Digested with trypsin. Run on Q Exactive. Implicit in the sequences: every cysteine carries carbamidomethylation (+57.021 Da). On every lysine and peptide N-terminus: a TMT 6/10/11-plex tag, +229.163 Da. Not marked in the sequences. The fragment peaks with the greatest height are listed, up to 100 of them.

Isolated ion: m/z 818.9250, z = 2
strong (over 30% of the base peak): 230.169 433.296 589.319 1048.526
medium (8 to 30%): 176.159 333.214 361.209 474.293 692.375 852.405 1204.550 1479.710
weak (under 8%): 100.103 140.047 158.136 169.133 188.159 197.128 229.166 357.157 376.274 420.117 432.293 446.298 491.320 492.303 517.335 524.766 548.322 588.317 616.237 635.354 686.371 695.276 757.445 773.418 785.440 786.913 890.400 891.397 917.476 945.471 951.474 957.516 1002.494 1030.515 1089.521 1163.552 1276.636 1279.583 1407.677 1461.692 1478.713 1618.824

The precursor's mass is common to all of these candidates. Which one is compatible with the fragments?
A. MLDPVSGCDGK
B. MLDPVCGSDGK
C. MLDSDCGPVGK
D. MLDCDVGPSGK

Choice B (MLDPVCGSDGK). Tally of matched b and y ions: 16 for A, 20 for B, 10 for C and 10 for D.

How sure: firm
Peak assignments:
b3 589.319
y8 1048.526
y2 433.296
cleaved tag 230.169
b1 361.209
b2 474.293
y6 852.405
a1 333.214
y5 692.375
b9 1204.550
y9 1163.552
y1 376.274
b5 785.440
y10 1276.636
a2 446.298
y3 548.322
y8-H2O 1030.515
y7 951.474
y4 635.354
a5 757.445
b4 686.371
internal PV-CO 169.133
b6 945.471
internal PVCGSD 616.237
a6 917.476
y8++ 524.766
b7 1002.494
internal PV 197.128
internal PVC 357.157
internal CGSD 420.117
b8 1089.521